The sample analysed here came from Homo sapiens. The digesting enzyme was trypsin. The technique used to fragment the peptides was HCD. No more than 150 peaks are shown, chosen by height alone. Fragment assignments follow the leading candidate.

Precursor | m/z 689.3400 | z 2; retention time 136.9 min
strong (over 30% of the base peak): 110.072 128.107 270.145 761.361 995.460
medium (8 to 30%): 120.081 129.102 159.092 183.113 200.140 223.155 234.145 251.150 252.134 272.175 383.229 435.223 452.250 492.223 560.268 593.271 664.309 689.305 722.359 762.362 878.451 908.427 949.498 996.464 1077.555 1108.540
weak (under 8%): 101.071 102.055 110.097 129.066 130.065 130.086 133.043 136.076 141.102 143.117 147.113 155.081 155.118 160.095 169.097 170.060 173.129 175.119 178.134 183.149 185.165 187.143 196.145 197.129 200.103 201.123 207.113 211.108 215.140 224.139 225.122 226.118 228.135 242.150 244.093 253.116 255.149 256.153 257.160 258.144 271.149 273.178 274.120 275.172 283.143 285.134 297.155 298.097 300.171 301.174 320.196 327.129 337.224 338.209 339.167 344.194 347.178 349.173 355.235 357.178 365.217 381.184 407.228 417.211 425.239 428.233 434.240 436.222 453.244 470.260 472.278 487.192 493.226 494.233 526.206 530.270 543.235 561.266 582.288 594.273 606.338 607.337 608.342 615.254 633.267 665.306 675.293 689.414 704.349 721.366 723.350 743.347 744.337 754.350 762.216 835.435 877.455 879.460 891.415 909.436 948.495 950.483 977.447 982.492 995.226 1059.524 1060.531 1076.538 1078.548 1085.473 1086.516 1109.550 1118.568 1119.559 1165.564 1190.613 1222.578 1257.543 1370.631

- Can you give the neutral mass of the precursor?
  1376.665 Da = 2 × (m/z − 1.00728).

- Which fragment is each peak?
  147.113 y1, 275.172 y2, 492.223 y4, 593.271 y5, 664.309 y6, 761.361 y7, 381.184 y7^2, 908.427 y8, 995.460 y9, 1108.540 y10, 1222.578 y11, 270.145 b2, 383.229 b3, 470.260 b4, 129.102 y1-18, 130.086 y1-17, 257.160 y2-18, 258.144 y2-17, 743.347 y7-18, 744.337 y7-17, 977.447 y9-18, 252.134 b2-18, 253.116 b2-17, 365.217 b3-18, 452.250 b4-18, 128.107 a1, 242.150 a2, 355.235 a3, 141.102 PA-28 internal, 169.097 PA internal, 173.129 IS-28 internal, 183.113 IS-18 internal, 200.140 NI-28 internal, 201.123 IS internal, 228.135 NI internal, 417.211 FPAT internal, 615.254 PATGC(cam)Q internal, 101.071 Q immonium, 120.081 F immonium, 133.043 C(cam) immonium, 271.149 b2 isotope, 493.226 y4 isotope, 594.273 y5 isotope, 762.362 y7 isotope, 909.436 y8 isotope, 996.464 y9 isotope, 1109.550 y10 isotope

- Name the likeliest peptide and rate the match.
  1. (ac)-LNISFPATGC(cam)QK (0.99)

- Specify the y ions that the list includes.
  y1, y2, y4, y5, y6, y7, y8, y9, y10 and y11.

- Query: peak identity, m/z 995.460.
  m/z 995.460 is labelled y9, which refers to the last 9 residues (SFPATGCQK), charge 1+.

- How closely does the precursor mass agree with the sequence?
  The expected m/z is 689.3452, making the error -7.5 ppm.

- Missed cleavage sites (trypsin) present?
  No site was missed.